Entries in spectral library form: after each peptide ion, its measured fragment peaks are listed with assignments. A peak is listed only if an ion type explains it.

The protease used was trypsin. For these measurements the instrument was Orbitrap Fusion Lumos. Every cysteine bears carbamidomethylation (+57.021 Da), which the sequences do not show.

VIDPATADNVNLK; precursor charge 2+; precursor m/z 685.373
129.103	16	y1-18
130.087	7	y1-17
141.103	11	PA-28 internal
147.113	21	y1
169.098	22	PA internal
185.093	12	DP-28 internal
185.166	99	a2
201.124	7	ID-28 internal
213.088	14	DP internal
213.161	35	b2
229.120	11	ID internal
260.198	16	y2
270.146	8	PAT internal
284.126	18	DPA internal
327.205	11	VNL internal
328.189	23	b3
374.242	17	y3
385.175	7	DPAT internal
456.212	8	PATAD internal
473.312	7	y4
512.778	27	y10-18^2+
521.784	52	y10^2+
587.355	23	y5
702.382	29	y6
773.420	45	y7
874.468	75	y8
945.505	46	y9
1024.539	8	y10-18
1025.525	8	y10-17
1042.558	100	y10
1092.548	24	b11-18
1157.585	60	y11
How sure: 99%